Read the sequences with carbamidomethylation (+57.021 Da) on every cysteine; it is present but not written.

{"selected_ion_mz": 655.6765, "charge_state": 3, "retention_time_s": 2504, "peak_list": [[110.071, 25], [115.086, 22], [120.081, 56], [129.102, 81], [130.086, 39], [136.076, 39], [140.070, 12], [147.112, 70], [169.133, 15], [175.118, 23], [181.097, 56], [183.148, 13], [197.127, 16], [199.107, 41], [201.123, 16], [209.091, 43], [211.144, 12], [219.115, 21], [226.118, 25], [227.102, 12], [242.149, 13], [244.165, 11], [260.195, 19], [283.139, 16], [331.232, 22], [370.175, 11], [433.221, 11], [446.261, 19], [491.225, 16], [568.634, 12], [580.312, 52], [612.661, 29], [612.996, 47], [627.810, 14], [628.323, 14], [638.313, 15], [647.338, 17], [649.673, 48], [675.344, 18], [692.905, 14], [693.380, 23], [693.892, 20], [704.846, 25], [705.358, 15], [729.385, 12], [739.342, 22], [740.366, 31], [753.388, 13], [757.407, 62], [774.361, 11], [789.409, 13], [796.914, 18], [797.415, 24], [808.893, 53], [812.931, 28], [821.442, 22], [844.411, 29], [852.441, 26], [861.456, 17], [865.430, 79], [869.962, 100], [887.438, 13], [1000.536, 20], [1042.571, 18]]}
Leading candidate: EPPQGAHFLARSLDDALK (90%)
Mods: none
Calculated mass: 1964.0116 Da
Mass error: -2.0 ppm
Observed mass: 1964.008 Da
Residues the ladder does not order: G5-A6, H7-D14
Assignments:
  147.112 y1
  260.195 y2
  331.232 y3
  446.261 y4
  693.380 y12^2+
  757.407 y14^2+
  821.442 y15^2+
  869.962 y16^2+
  580.312 y16^3+
  612.661 y17^3+
  227.102 b2
  129.102 y1-H2O
  130.086 y1-NH3
  812.931 y15-NH3^2+
  861.456 y16-NH3^2+
  209.091 b2-H2O
  491.225 b5-H2O
  808.893 b15-H2O^2+
  844.411 b16-H2O^2+
  199.107 a2
  649.673 prec-H2O^3+
  201.123 int(SL)
  226.118 int(PQ)
  283.139 int(PQG)
  110.071 H immonium
  120.081 F immonium
  612.996 y17^3+ isotope

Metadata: Conditions of this sample: run type: standard. How were the ions fragmented? By HCD. Source: synthetic peptides.